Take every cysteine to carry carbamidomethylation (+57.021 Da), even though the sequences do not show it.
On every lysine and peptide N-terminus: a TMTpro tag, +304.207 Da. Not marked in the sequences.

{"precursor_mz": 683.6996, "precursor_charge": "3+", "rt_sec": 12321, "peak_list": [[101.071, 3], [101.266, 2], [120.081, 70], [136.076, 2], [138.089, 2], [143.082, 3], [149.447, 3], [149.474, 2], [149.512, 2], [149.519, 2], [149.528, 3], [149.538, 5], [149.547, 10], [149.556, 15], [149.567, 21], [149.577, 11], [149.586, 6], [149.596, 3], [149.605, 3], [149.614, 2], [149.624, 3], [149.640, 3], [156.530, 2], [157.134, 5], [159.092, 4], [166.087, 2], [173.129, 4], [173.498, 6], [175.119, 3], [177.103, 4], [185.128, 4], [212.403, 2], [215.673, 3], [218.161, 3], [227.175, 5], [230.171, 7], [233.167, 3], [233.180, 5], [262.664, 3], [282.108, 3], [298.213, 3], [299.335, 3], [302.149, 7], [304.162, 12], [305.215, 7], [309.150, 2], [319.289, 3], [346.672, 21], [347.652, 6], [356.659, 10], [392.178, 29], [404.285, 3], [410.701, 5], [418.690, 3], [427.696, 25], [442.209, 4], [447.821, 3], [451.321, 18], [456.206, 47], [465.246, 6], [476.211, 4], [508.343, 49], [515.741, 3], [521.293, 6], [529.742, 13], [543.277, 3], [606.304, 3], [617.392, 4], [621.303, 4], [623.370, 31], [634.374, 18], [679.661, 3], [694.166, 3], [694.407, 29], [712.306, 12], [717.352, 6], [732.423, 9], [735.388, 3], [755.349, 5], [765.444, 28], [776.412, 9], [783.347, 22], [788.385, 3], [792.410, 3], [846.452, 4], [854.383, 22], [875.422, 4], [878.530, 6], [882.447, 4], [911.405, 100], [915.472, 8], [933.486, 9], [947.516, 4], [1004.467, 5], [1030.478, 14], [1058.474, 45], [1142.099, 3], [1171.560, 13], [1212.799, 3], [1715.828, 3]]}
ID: CSCAAGFLLAADGK (confidence 99%)
Modifications: only the fixed ones | Monoisotopic mass: 2048.0680 Da | Precursor error: +4.4 ppm | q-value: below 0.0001 | Protein's organism: Mus musculus | Measured neutral mass: 2048.077 Da
Interpreted peaks: 911.405 -> b6, 120.081 -> imm. F, 508.343 -> y2, 1058.474 -> b7, 623.370 -> y3, 694.407 -> y4, 765.444 -> y5, 854.383 -> b5, 783.347 -> b4, 451.321 -> y1, 1030.478 -> a7, 1171.560 -> b8, 712.306 -> b3, 305.215 -> whole tag, 878.530 -> y6, 465.246 -> b1, 157.134 -> internal LA-CO, 227.175 -> internal LL, 755.349 -> a4, 185.128 -> internal LA, 298.213 -> internal LLA, 143.082 -> internal AA

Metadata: Derived from Mus musculus. enzyme=trypsin. Tandem mass spectra were obtained on Orbitrap Fusion by means of HCD fragmentation.